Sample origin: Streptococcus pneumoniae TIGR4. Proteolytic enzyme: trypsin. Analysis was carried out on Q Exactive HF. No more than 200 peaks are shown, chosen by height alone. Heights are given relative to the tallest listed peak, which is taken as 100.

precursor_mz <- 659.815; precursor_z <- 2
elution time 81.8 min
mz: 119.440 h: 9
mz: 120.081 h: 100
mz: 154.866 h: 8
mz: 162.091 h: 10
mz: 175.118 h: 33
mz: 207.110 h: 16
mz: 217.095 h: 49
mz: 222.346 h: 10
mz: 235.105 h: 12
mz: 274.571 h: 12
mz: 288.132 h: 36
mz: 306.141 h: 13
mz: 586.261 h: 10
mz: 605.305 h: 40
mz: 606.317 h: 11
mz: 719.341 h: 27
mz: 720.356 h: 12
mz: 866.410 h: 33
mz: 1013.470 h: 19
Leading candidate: FSAFFNPFADR (confident, 99%)
Calculated monoisotopic mass: 1317.6142 Da
Protein: Probable peptidoglycan glycosyltransferase FtsW (SP_1067, A0A0H2UPV4)
Neutral mass: 1317.615 Da
Order not shown by the fragments: F1-S2, P7-D10
Ion assignments:
* 120.081 = imm(F)
* 175.118 = y1
* 207.110 = a2
* 217.095 = b2-H2O
* 235.105 = b2
* 288.132 = b3-H2O
* 306.141 = b3
* 605.305 = y5
* 719.341 = y6
* 866.410 = y7
* 1013.470 = y8